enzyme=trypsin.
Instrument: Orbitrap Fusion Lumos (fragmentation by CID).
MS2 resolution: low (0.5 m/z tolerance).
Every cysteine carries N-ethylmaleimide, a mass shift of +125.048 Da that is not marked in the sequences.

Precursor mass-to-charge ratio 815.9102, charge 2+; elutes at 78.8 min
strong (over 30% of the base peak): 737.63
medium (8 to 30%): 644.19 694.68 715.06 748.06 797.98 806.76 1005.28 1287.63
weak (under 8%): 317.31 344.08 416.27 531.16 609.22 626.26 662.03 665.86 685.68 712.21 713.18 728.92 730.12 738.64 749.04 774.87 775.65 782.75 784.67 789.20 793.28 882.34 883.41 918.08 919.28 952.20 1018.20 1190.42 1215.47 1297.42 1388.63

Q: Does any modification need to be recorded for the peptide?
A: No modifications to list.

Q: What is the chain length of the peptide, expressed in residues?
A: Length: 16 residues.

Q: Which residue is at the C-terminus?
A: Residue: lysine (K).

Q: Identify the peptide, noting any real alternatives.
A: QNTPGGATEIMDVLGK (99%)

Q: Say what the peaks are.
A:
mz,ion
1287.63,y13
644.19,y6-H2O or y13++
806.76,prec-H2O++
1005.28,y9
694.68,y14++
609.22,b7-NH3
1388.63,y14
344.08,b3
531.16,y5
317.31,y3
1215.47,b12
1190.42,y12
626.26,b7
1297.42,b13-NH3
416.27,y4

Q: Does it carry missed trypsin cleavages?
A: No missed cleavages.